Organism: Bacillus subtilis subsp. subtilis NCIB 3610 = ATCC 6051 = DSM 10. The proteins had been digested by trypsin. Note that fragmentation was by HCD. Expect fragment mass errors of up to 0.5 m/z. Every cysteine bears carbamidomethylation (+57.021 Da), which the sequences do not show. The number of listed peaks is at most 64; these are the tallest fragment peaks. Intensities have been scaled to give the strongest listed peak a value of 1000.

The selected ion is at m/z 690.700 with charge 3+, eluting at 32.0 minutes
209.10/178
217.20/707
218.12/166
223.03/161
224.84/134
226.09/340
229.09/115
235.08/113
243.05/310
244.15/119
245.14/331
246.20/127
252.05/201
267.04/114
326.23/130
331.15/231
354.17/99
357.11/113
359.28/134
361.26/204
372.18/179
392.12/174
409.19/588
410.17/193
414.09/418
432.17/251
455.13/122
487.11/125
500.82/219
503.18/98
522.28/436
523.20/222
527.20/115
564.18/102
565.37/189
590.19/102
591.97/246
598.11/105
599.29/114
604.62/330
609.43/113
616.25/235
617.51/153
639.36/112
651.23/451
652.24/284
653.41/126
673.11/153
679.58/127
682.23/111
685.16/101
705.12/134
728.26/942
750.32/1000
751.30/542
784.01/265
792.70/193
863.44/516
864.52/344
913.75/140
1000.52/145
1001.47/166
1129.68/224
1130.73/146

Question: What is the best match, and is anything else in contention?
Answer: LMNKEPVEEHIVELPHR (prob. 0.99)

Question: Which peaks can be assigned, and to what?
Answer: 409.19 y3, 522.28 y4, 651.23 y5, 326.23 y5(2+), 750.32 y6, 863.44 y7, 432.17 y7(2+), 1000.52 y8, 500.82 y8(2+), 1129.68 y9, 565.37 y9(2+), 679.58 y11(2+), 728.26 y12(2+), 792.70 y13(2+), 913.75 y15(2+), 245.14 b2, 359.28 b3, 616.25 b5, 357.11 b6(2+), 604.62 b10(2+), 392.12 y3-17, 217.20 a2, 331.15 a3, 410.17 y3 isotope, 751.30 y6 isotope, 864.52 y7 isotope, 1130.73 y9 isotope